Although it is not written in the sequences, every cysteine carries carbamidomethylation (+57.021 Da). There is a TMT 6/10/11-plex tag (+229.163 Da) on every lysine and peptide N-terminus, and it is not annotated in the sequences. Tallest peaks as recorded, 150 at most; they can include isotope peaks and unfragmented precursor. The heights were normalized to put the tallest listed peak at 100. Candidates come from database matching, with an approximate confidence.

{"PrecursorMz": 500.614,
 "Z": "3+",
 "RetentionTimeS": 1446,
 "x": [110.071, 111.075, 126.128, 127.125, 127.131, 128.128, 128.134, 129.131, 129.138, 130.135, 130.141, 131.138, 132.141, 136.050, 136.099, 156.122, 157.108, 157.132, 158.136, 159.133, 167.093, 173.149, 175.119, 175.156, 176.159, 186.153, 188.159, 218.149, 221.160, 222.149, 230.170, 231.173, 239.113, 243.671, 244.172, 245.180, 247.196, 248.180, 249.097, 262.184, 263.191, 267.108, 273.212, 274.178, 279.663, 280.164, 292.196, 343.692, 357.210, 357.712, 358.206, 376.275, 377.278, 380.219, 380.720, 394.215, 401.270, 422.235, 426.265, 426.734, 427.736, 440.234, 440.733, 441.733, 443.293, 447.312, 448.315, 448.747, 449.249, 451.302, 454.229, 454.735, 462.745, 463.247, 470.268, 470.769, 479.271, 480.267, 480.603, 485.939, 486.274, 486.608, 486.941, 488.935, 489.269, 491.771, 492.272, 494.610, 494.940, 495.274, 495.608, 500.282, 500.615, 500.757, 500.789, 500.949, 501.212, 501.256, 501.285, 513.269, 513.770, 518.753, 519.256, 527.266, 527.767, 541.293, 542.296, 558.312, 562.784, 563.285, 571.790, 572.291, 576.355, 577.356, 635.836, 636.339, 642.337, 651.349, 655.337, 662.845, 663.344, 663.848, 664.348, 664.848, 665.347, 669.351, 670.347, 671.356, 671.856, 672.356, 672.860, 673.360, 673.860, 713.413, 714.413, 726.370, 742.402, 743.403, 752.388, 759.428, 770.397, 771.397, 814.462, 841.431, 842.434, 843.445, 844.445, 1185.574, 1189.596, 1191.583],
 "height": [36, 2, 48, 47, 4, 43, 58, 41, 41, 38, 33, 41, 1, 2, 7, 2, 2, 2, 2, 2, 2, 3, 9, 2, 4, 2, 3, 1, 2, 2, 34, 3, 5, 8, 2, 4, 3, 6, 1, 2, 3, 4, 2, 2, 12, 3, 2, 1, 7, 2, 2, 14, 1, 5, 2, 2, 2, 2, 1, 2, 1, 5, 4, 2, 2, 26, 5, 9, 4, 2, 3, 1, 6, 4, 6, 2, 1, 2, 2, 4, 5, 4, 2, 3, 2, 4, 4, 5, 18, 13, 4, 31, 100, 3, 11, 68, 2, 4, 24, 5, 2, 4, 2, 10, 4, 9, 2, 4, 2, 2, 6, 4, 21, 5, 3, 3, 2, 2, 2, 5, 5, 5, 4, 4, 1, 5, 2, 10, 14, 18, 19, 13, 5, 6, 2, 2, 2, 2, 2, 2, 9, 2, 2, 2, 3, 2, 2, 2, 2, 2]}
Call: GRDQTHEAK
Estimated confidence: 99%
Alternative assignments: none in contention
Elemental formula: C57[13C]8H108N18[15N]2O20
Calculated mass: 1498.8258 Da
Matched intensity: 71%
Cleavages seen: 7 of 8
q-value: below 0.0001
Source protein: THO complex subunit 5 homolog (Thoc5, Q8BKT7)
Protein positions: 112-120
Protein's organism: Mus musculus
Neutral mass: 1498.820 Da
Order taken from the database: G1-R2
Peak assignments: 376.275 y1 +K; 447.312 y2 +A; 576.355 y3 +E; 713.413 y4 +H; 357.210 y4++; 814.462 y5 +T; 443.293 b2 +GR; 222.149 b2++; 279.663 b3++ +D; 343.692 b4++ +Q; 394.215 b5++ +T; 462.745 b6++ +H; 527.266 b7++ +E; 562.784 b8++ +A; 426.265 b2-NH3; 541.293 b3-NH3; 669.351 b4-NH3; 770.397 b5-NH3; 454.229 b6-NH3++; 518.753 b7-NH3++; 494.610 prec-H2O+++; 494.940 prec-NH3+++; 500.615 prec+++; 239.113 TH internal; 249.097 HE-H2O internal; 267.108 HE internal; 110.071 immonium H; 230.170 whole tag; 126.128 tag reporter; 127.125 tag reporter; 127.131 tag reporter; 128.128 tag reporter; 128.134 tag reporter; 129.131 tag reporter; 129.138 tag reporter; 130.135 tag reporter; 130.141 tag reporter; 131.138 tag reporter; 111.075 immonium H M+1; 132.141 tag reporter M+1; 231.173 whole tag M+1; 280.164 b3++ M+1; 357.712 y4++ M+1; 377.278 y1 M+1; 448.315 y2 M+1; 454.735 b6-NH3++ M+1; 463.247 b6++ M+1; 495.274 prec-NH3+++ M+1; 495.608 prec-NH3+++ M+2; 500.949 prec+++ M+1; 501.285 prec+++ M+2; 519.256 b7-NH3++ M+1; 527.767 b7++ M+1; 542.296 b3-NH3 M+1; 563.285 b8++ M+1; 577.356 y3 M+1; 714.413 y4 M+1; 771.397 b5-NH3 M+1

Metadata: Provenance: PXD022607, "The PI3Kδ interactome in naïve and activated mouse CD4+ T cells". Taxonomy: Mus musculus. Sample details: material: CD4+ T cell blasts; extract: streptavidin affinity purification; mixed: p110δ-AviTag vs control pull-down, unstimulated vs TCR-stimulated. Enzymatic digestion was performed using trypsin. Setup: Q Exactive Plus, HCD.